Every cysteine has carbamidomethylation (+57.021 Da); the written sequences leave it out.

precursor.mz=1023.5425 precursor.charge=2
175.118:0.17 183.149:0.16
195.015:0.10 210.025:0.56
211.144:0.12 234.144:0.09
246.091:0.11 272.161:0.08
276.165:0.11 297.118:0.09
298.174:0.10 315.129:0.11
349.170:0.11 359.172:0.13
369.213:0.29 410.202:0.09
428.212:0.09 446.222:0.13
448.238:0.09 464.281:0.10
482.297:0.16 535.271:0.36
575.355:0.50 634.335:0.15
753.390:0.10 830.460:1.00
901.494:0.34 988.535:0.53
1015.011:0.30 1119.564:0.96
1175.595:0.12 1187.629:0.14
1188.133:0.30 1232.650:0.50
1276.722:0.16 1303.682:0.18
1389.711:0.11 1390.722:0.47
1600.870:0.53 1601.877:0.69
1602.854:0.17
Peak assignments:
  183.149 PI-28 internal
  211.144 PI internal
  234.144 y(2)
  272.161 IGT internal
  298.174 PIS internal
  349.170 y(3)
  369.213 IGTP internal
  428.212 b(5)-18
  446.222 b(5)
  448.238 y(4)
  482.297 PISAI internal
  535.271 y(5)
  634.335 y(6)
  830.460 y(8)
  901.494 y(9)
  988.535 y(10)
  1119.564 y(11)
  1232.650 y(12)
  1303.682 y(13)
  1390.722 y(14)
  1600.870 y(16)
  1601.877 y(16) isotope
Call: SSIGTPISAIMSAPVVSVDSK, very high, 99%
Modified residues: none; Chemical formula: C88H152N22O31S; Theoretical neutral mass: 2045.0715 Da; Error: -0.5 ppm; Share of listed intensity explained: 67%; Bond coverage: 13 of 20; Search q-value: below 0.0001; From protein: CBS domain-containing protein (PA0250, Q9I6N9); Organism: Pseudomonas aeruginosa; Measured neutral mass: 2045.070 Da

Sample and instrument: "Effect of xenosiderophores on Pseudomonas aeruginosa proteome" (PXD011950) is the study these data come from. Sample: Pseudomonas aeruginosa PAO1. Conditions of this sample: strain: PAO1; material: cell lysate; medium: iron-starvation medium. The sample was digested using trypsin. Spectrometer: Q Exactive.